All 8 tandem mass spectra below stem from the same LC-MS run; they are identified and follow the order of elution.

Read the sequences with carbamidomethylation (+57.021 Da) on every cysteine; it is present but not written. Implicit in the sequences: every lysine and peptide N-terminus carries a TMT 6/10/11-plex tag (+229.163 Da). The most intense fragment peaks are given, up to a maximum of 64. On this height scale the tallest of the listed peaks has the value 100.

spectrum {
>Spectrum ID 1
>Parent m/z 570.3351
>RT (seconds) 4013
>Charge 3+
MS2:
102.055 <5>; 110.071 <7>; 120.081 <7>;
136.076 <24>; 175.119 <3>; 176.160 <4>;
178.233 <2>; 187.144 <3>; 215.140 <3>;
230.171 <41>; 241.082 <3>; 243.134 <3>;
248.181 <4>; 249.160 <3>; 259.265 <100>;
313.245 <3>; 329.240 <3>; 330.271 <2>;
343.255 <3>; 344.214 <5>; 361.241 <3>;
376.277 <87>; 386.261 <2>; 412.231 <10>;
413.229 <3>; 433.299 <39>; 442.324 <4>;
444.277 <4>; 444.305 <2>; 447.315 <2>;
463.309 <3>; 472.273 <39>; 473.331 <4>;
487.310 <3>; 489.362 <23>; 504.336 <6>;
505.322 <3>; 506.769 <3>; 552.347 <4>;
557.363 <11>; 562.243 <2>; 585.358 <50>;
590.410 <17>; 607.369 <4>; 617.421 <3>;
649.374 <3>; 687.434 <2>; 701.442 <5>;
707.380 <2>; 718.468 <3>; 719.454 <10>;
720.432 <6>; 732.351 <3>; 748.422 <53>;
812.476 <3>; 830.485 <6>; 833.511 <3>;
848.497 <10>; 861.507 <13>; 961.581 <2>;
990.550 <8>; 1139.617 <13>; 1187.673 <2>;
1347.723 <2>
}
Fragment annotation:
* 376.277 = y1
* 489.362 = y2
* 590.410 = y3
* 719.454 = y4
* 848.497 = y5
* 961.581 = y6
* 344.214 = b1
* 472.273 = b2
* 585.358 = b3
* 748.422 = b4
* 861.507 = b5
* 990.550 = b6
* 701.442 = y4-H2O
* 830.485 = y5-H2O
* 444.277 = a2
* 557.363 = a3
* 720.432 = a4
* 833.511 = a5
* 187.144 = internal TL-CO
* 215.140 = internal TL
* 243.134 = internal IE
* 102.055 = imm(E)
* 136.076 = imm(Y)
* 230.171 = intact tag
First choice: NQIYIEETLK
Certainty: 0.99
Monoisotopic mass: 1707.9813 Da
Matched intensity: 61%

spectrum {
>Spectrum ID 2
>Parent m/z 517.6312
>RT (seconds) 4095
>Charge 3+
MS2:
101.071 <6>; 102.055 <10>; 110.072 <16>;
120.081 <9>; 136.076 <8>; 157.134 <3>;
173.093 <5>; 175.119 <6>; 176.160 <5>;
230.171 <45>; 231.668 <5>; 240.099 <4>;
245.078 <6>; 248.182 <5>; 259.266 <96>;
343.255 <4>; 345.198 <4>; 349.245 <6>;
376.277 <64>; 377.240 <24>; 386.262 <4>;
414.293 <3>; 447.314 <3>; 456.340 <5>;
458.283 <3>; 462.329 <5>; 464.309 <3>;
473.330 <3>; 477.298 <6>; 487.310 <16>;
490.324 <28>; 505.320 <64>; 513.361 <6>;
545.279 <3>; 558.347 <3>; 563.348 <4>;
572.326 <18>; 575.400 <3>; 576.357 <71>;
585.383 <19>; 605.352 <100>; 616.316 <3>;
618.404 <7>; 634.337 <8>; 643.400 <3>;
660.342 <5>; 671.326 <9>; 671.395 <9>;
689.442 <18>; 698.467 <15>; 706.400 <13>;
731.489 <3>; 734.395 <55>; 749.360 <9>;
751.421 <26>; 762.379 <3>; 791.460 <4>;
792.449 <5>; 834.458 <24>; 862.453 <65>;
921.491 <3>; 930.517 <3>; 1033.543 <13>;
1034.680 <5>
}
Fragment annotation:
* 376.277 = y1
* 505.320 = y2
* 576.357 = y3
* 689.442 = y4
* 377.240 = b1
* 490.324 = b2
* 605.352 = b3
* 734.395 = b4
* 862.453 = b5
* 487.310 = y2-H2O
* 558.347 = y3-H2O
* 349.245 = a1
* 462.329 = a2
* 706.400 = a4
* 834.458 = a5
* 245.078 = internal DE
* 101.071 = imm(Q)
* 102.055 = imm(E)
* 120.081 = imm(F)
* 230.171 = intact tag
First choice: FIDEQLAEK
Certainty: 0.99
Monoisotopic mass: 1549.8758 Da
Matched intensity: 63%
Protein match: Bifunctional cytochrome P450/NADPH--P450 reductase 1 (cypD, O08394)
Protein's organism: Bacillus subtilis

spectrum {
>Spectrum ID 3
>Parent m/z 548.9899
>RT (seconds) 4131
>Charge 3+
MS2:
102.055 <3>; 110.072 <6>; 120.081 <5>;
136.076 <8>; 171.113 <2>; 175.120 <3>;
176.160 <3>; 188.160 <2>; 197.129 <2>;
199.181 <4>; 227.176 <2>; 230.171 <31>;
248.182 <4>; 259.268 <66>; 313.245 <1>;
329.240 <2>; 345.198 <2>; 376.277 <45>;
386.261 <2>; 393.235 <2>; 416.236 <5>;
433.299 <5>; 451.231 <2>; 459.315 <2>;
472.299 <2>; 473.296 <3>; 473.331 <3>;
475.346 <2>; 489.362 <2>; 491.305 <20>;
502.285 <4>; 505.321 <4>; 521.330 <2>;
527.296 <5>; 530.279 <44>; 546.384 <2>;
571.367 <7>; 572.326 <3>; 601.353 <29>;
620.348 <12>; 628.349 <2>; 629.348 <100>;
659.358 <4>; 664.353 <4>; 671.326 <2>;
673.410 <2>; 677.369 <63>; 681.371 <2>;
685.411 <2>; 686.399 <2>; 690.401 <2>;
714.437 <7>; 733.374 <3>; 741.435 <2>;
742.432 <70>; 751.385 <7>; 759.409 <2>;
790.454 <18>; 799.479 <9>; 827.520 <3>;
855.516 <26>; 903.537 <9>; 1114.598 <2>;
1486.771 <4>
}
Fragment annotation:
* 376.277 = y1
* 491.305 = y2
* 620.348 = y3
* 677.369 = y4
* 790.454 = y5
* 903.537 = y6
* 416.236 = b2
* 530.279 = b3
* 629.348 = b4
* 742.432 = b5
* 855.516 = b6
* 473.296 = y2-H2O
* 659.358 = y4-H2O
* 502.285 = a3
* 601.353 = a4
* 714.437 = a5
* 827.520 = a6
* 171.113 = internal LG
* 199.181 = internal IL-CO
* 227.176 = internal IL
* 102.055 = imm(E)
* 230.171 = intact tag
First choice: GENVILLGEDK
Certainty: 0.99
Monoisotopic mass: 1643.9500 Da
Matched intensity: 72%
Protein match: Protein-glutamine gamma-glutamyltransferase (tgl, P40746)
Protein's organism: Bacillus subtilis

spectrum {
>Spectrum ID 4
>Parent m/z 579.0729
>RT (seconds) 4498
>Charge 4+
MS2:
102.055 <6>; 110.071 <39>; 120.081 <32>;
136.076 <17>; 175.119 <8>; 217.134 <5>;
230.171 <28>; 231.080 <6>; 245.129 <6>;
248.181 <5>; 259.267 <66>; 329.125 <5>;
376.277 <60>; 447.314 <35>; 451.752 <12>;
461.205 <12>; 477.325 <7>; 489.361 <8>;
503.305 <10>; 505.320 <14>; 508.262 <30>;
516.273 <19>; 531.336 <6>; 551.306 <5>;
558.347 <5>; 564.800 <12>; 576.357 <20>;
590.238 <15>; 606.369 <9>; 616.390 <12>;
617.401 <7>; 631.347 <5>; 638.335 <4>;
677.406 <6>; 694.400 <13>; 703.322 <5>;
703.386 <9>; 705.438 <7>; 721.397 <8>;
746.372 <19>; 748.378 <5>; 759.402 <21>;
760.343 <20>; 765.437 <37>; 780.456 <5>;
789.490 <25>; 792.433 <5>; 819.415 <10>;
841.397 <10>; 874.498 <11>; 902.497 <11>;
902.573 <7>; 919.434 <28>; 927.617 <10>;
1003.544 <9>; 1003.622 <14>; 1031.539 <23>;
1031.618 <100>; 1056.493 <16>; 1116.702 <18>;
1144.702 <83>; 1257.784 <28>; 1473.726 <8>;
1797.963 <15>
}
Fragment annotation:
* 175.119 = y1
* 631.347 = y5
* 759.402 = y7
* 919.434 = y8
* 1056.493 = y9
* 789.490 = b3
* 902.573 = b4
* 1031.618 = b5
* 1144.702 = b6
* 1257.784 = b7
* 1797.963 = b12
* 1003.622 = a5
* 1116.702 = a6
* 102.055 = imm(E)
* 110.071 = imm(H)
* 230.171 = intact tag
First choice: KSDIELIHCGADLVER
Certainty: 0.99
Monoisotopic mass: 2312.2564 Da
Matched intensity: 40%
Protein match: Minor cardiolipin synthase ClsB (clsB, P45865)
Protein's organism: Bacillus subtilis
Looks chimeric with: TVTYAHEPFTDFTEAK [z=4] - y1 376.277, y2 447.314, b3 531.336, y3 576.357, y4 677.406, b4 694.400, b5 765.437, b6 902.497, b7 1031.539

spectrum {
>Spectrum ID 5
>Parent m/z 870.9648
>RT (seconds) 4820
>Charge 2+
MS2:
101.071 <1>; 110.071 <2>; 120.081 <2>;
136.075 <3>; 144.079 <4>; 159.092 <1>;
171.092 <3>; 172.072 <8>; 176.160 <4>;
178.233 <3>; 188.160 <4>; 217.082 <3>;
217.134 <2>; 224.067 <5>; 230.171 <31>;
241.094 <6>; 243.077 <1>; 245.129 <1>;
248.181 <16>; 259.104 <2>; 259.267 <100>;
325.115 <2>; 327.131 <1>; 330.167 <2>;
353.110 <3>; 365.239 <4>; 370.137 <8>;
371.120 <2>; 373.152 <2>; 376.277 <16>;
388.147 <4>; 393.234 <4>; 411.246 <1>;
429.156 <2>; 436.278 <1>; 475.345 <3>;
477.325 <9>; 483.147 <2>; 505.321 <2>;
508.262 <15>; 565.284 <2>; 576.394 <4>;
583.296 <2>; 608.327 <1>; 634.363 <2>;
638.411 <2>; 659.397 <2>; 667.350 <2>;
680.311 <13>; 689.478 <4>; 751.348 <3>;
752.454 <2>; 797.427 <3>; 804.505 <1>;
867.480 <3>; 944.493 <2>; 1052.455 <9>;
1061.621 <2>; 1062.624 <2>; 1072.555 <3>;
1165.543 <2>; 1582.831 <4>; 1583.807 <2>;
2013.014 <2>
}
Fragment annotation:
* 376.277 = y1
* 477.325 = y2
* 576.394 = y3
* 689.478 = y4
* 804.505 = y5
* 1061.621 = y7
* 393.234 = b1
* 508.262 = b2
* 565.284 = b3
* 680.311 = b4
* 751.348 = b5
* 1052.455 = b7
* 1165.543 = b8
* 365.239 = a1
* 373.152 = internal DAW
* 136.075 = imm(Y)
* 159.092 = imm(W)
* 230.171 = intact tag
* 1062.624 = y7 13C
First choice: YDGDAWDIVTK
Certainty: 0.99
Monoisotopic mass: 1739.9136 Da
Matched intensity: 35%
Protein match: Probable NADH-dependent butanol dehydrogenase 1 (yugJ, O05239)
Protein's organism: Bacillus subtilis

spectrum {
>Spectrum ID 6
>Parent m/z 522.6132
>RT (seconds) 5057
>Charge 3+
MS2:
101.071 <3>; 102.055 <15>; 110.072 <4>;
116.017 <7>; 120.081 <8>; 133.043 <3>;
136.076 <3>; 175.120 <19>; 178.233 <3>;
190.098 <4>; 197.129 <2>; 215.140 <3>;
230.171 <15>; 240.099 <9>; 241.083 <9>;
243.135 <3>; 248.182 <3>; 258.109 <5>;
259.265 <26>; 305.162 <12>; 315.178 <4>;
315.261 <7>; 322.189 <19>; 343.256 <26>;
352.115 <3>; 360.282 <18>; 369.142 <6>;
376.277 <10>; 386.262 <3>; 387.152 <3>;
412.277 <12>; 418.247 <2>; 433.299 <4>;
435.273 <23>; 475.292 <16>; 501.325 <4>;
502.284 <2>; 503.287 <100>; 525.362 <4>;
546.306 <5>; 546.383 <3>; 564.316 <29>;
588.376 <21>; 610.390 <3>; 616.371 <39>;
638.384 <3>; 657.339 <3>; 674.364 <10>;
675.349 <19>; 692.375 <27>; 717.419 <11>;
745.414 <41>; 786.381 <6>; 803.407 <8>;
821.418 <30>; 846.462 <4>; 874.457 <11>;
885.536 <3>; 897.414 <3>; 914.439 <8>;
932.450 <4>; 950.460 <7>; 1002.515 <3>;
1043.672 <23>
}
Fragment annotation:
* 175.120 = y1
* 322.189 = y2
* 435.273 = y3
* 564.316 = y4
* 692.375 = y5
* 821.418 = y6
* 950.460 = y7
* 343.256 = b1
* 503.287 = b2
* 616.371 = b3
* 745.414 = b4
* 874.457 = b5
* 1002.515 = b6
* 305.162 = y2-NH3
* 418.247 = y3-NH3
* 546.306 = y4-H2O
* 674.364 = y5-H2O
* 675.349 = y5-NH3
* 803.407 = y6-H2O
* 932.450 = y7-H2O
* 315.261 = a1
* 475.292 = a2
* 588.376 = a3
* 717.419 = a4
* 846.462 = a5
* 215.140 = internal LE-CO
* 240.099 = internal EQ-H2O
* 243.135 = internal LE
* 258.109 = internal EQ
* 369.142 = internal EEQ-H2O
* 387.152 = internal EEQ
* 101.071 = imm(Q)
* 102.055 = imm(E)
* 120.081 = imm(F)
* 133.043 = imm(C(cam))
* 230.171 = intact tag
First choice: LCLEEQEIFR
Certainty: 0.99
Monoisotopic mass: 1564.8122 Da
Matched intensity: 76%
Protein match: Phosphoenolpyruvate-protein phosphotransferase (ptsI, P08838)
Protein's organism: Bacillus subtilis

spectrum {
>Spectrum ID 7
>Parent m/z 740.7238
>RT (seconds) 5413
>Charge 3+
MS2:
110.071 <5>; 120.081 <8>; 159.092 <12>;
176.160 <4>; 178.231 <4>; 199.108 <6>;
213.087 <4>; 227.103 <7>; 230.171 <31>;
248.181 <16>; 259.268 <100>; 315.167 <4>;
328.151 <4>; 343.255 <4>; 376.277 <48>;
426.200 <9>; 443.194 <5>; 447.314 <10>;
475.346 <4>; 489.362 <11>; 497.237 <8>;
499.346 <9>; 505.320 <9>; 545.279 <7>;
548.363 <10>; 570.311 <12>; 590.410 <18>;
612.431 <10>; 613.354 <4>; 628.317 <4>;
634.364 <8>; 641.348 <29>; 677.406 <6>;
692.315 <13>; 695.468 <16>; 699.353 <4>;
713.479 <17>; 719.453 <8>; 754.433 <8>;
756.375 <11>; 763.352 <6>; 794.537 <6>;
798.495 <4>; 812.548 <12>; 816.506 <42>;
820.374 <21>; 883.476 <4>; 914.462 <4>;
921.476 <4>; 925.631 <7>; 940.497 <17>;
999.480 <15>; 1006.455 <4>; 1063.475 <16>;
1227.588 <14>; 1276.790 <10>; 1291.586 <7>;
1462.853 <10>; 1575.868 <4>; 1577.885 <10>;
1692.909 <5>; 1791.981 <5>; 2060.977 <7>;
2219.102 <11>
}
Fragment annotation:
* 376.277 = y1
* 489.362 = y2
* 590.410 = y3
* 719.453 = y4
* 816.506 = y5
* 545.279 = b3
* 692.315 = b4
* 763.352 = b5
* 820.374 = b6
* 1006.455 = b7
* 1063.475 = b8
* 1291.586 = b10
* 798.495 = y5-H2O
* 628.317 = b4-CH4SO
* 699.353 = b5-CH4SO
* 756.375 = b6-CH4SO
* 999.480 = b8-CH4SO
* 1227.588 = b10-CH4SO
* 328.151 = internal PET
* 159.092 = imm(W)
* 230.171 = intact tag
First choice: GEEM(+15.99)AGWGLDLPETIK
Certainty: 0.99
Monoisotopic mass: 2219.1550 Da
Matched intensity: 40%
Protein match: Energy-coupling factor transporter ATP-binding protein EcfA2 (ecfAB, P70970)
Protein's organism: Bacillus subtilis

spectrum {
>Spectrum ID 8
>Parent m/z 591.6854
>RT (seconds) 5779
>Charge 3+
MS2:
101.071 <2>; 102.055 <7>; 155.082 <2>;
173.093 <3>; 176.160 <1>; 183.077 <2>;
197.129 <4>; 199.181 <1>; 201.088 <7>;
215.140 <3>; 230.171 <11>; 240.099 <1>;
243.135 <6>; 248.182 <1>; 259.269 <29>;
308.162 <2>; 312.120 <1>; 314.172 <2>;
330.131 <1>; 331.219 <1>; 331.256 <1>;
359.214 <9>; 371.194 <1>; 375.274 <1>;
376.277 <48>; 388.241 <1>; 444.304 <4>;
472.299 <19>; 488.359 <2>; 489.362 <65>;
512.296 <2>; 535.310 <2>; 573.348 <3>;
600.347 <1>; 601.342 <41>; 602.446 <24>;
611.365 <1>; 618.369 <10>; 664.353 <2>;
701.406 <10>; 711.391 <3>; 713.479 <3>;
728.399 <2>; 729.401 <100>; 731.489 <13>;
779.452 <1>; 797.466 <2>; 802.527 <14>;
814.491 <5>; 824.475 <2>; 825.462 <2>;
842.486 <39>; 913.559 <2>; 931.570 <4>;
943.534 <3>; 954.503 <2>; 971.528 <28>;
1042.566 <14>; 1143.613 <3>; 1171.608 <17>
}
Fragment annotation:
* 376.277 = y1
* 489.362 = y2
* 602.446 = y3
* 731.489 = y4
* 802.527 = y5
* 931.570 = y6
* 359.214 = b1
* 472.299 = b2
* 601.342 = b3
* 729.401 = b4
* 842.486 = b5
* 971.528 = b6
* 1042.566 = b7
* 1171.608 = b8
* 713.479 = y4-H2O
* 913.559 = y6-H2O
* 711.391 = b4-H2O
* 824.475 = b5-H2O
* 825.462 = b5-NH3
* 954.503 = b6-NH3
* 331.219 = a1
* 444.304 = a2
* 573.348 = a3
* 701.406 = a4
* 814.491 = a5
* 943.534 = a6
* 1143.613 = a8
* 173.093 = internal EA-CO
* 183.077 = internal EA-H2O
* 201.088 = internal EA
* 215.140 = internal IE-CO
* 243.135 = internal IE
* 312.120 = internal EAE-H2O
* 314.172 = internal LEA
* 330.131 = internal EAE
* 371.194 = internal IEQ
* 101.071 = imm(Q)
* 102.055 = imm(E)
* 230.171 = intact tag
First choice: EIEQLEAEILK
Certainty: 0.99
Monoisotopic mass: 1772.0337 Da
Matched intensity: 88%
Protein match: Uncharacterized protein YckD (yckD, P42402)
Protein's organism: Bacillus subtilis

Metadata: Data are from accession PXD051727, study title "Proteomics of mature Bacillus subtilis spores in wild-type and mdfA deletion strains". Sample organism: Bacillus subtilis PY79. Recorded for this sample: strain: PY79; material: mature spores; extract: high pH reversed-phase peptide fraction; fraction: 3. The protease here was trypsin. The measurements were made on Orbitrap Fusion.